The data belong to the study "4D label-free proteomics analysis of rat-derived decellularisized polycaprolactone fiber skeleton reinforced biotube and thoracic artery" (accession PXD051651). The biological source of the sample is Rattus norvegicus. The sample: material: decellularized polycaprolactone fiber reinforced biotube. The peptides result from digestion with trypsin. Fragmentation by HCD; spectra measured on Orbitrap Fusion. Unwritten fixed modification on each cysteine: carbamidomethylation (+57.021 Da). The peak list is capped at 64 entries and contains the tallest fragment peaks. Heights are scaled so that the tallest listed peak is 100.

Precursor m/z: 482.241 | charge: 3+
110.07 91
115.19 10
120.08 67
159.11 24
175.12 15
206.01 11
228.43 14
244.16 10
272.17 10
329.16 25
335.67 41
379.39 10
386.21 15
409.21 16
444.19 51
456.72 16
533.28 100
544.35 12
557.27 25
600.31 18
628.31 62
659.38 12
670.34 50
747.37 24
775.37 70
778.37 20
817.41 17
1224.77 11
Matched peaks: y1 +R at 175.12, y2 +P at 272.17, y3 +N at 386.21, y4 +F at 533.28, y5 +H at 670.34, y5^2+ at 335.67, y6 +F at 817.41, y6^2+ at 409.21, b3 +RGN(+0.98) at 329.16, b4 +D at 444.19, b5 +I at 557.27, b6 +A at 628.31, b7 +F at 775.37, b8^2+ +H at 456.72, a6 at 600.31, a7 at 747.37, imm. H at 110.07, imm. F at 120.08
Peptide: RGN(+0.98)DIAFHFNPR, probability 98%
Modified residues: deamidation on N3 | Elemental formula: C64H93N21O18 | Share of listed intensity explained: 84% | Bonds covered: 9 of 11 | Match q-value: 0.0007 | Precursor neutral mass: 1443.701 Da | Order not shown by the fragments: R1-N3